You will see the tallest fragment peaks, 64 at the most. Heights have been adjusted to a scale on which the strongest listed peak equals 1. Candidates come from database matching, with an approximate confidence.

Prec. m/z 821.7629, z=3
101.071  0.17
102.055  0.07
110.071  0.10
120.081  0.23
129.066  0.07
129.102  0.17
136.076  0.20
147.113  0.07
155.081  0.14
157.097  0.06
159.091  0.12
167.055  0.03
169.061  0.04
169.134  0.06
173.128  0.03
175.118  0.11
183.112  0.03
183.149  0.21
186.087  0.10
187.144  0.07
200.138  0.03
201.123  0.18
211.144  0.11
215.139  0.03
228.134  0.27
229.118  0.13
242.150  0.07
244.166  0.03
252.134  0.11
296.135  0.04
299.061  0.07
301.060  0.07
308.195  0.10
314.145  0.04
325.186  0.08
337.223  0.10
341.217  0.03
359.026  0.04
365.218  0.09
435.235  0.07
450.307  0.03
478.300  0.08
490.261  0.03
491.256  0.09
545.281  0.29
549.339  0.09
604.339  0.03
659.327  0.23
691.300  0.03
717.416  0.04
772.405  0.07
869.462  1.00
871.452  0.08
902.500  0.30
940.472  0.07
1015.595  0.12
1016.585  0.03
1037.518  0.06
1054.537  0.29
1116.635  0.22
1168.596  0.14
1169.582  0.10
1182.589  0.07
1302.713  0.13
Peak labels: 175.12: y1 +R | 545.28: y4 +PWS | 659.33: y5 +N | 772.41: y6 +I | 869.46: y7 +P | 435.24: y7^2 | 1054.54: y9 +GQ | 1182.59: y10 +Q | 155.08: b2 +GP | 252.13: b3 +P | 365.22: b4 +I | 478.30: b5 +L | 549.34: b6 +A | 940.47: b9 +EDF | 1168.60: b11 +LD | 490.26: y8-18^2 | 1037.52: y9-17 | 337.22: a4 | 450.31: a5 | 183.15: int. PI-28 | 186.09: int. QG | 200.14: int. IN-28 | 201.12: int. LD-28 | 211.14: int. PI | 228.13: int. IN | 229.12: int. LD | 242.15: int. IQ | 308.20: int. PPI | 314.15: int. QGQ | 325.19: int. PIN | 101.07: imm Q | 102.06: imm E | 120.08: imm F | 159.09: imm W
Proposed peptides:
- GPPILAEDFLDIQGQPINPWSR | 99%
Molecular formula: C113H171N29O33
Precursor mass error: +3.0 ppm
Cleavages seen: 14 of 21
Organism: Drosophila melanogaster
Neutral mass: 2462.267 Da

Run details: The biological source of the sample is Drosophila melanogaster. The sample was digested using trypsin. The peptide ions were fragmented by HCD; the mass spectrometer was Q Exactive.